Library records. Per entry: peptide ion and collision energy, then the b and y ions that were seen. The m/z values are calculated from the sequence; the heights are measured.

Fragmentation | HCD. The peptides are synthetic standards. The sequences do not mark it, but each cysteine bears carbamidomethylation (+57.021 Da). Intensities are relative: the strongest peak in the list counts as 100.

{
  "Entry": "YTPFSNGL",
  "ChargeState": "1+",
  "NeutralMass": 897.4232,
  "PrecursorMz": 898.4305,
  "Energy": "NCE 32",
  "mz": [634.320, 390.198, 537.267, 265.118, 303.166, 735.367, 189.123, 509.239],
  "rel": [100, 9, 7, 6, 5, 5, 3, 3],
  "label": ["y6", "y4", "y5", "b2", "y3", "y7", "y2", "b4"]
}

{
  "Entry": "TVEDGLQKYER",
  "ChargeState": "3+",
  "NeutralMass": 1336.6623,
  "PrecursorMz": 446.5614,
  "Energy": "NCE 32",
  "mz": [569.280, 447.246, 595.320, 467.225, 723.378, 504.759, 201.123, 175.119, 304.162, 618.815, 893.484, 1008.511, 418.735, 362.193, 836.462, 298.164, 1137.553],
  "rel": [100, 95, 84, 81, 67, 55, 49, 46, 23, 21, 19, 14, 9, 8, 7, 2, 2],
  "label": ["y9++", "y7++", "y4", "y3", "y5", "y8++", "b2", "y1", "y2", "y10++", "y7", "y8", "y6++", "y5++", "y6", "y4++", "y9"]
}

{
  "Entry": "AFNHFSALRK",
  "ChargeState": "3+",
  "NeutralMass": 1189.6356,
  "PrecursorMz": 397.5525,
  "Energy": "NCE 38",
  "mz": [721.436, 574.367, 429.751, 487.335, 416.298, 858.494, 303.214, 486.772, 147.113, 219.113, 560.307, 617.283],
  "rel": [100, 96, 23, 18, 12, 11, 7, 6, 5, 5, 1, 1],
  "label": ["y6", "y5", "y7++", "y4", "y3", "y7", "y2", "y8++", "y1", "b2", "y9++", "b5"]
}

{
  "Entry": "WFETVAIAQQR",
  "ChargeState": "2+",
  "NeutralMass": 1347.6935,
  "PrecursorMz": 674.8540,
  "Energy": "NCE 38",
  "mz": [686.394, 1015.553, 886.510, 502.273, 615.357, 785.463, 175.119, 334.155, 1162.621, 431.236, 303.178, 463.198, 564.245],
  "rel": [100, 71, 55, 49, 40, 40, 32, 28, 26, 14, 11, 9, 2],
  "label": ["y6", "y9", "y8", "y4", "y5", "y7", "y1", "b2", "y10", "y3", "y2", "b3", "b4"]
}

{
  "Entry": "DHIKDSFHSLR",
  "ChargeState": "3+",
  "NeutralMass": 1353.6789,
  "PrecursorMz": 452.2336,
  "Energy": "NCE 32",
  "mz": [253.093, 375.235, 512.294, 495.262, 256.651, 861.421, 551.804, 175.119, 366.177, 373.701, 746.394, 431.214, 288.203, 659.362, 494.272, 330.185, 490.733, 843.400, 422.203, 609.299, 989.516, 696.331, 305.153, 534.249],
  "rel": [100, 68, 48, 45, 44, 27, 20, 17, 17, 16, 15, 11, 8, 7, 6, 4, 4, 4, 3, 3, 3, 2, 1, 1],
  "label": ["b2", "y3", "y4", "y8++", "y4++", "y7", "y9++", "y1", "b3", "y6++", "y6", "y7++", "y2", "y5", "b4", "y5++", "b8++", "b7", "b7++", "b5", "y8", "b6", "b5++", "b9++"]
}

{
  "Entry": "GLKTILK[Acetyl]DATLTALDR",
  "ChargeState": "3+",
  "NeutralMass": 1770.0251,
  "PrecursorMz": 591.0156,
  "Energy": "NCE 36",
  "mz": [575.315, 688.399, 474.267, 789.446, 175.119, 626.424, 975.511, 403.230, 860.484, 513.340, 911.556, 400.255, 741.451, 796.529, 290.146, 171.113, 299.208, 982.593, 1083.641, 1145.616, 398.768, 542.324],
  "rel": [100, 53, 42, 40, 36, 26, 25, 20, 16, 15, 11, 10, 10, 8, 7, 5, 5, 4, 4, 2, 1, 1],
  "label": ["y5", "y6", "y4", "y7", "y1", "b6", "y9", "y3", "y8", "b5", "b8", "b4", "b14++", "b7", "y2", "b2", "b3", "b9", "b10", "y10", "b7++", "b10++"]
}

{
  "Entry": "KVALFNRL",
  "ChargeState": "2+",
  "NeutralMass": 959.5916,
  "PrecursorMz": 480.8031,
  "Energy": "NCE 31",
  "mz": [733.436, 832.504, 549.314, 662.398, 228.171, 402.246, 299.208, 412.292, 415.256],
  "rel": [100, 42, 19, 17, 5, 4, 2, 1, 1],
  "label": ["y6", "y7", "y4", "y5", "b2", "y3", "b3", "b4", "b7++"]
}

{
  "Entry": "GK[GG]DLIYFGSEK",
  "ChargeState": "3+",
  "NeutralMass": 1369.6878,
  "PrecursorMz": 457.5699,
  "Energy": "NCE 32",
  "mz": [567.277, 730.341, 420.209, 528.278, 415.194, 641.362, 363.187, 147.113, 276.155, 284.142, 300.167, 843.425, 804.425, 365.674, 208.100, 264.642],
  "rel": [100, 92, 91, 48, 34, 29, 19, 16, 12, 9, 9, 9, 5, 4, 2, 1],
  "label": ["y5", "y6", "y4", "b4", "b3", "b5", "y3", "y1", "y2", "y5++", "b2", "y7", "b6", "y6++", "b3++", "b4++"]
}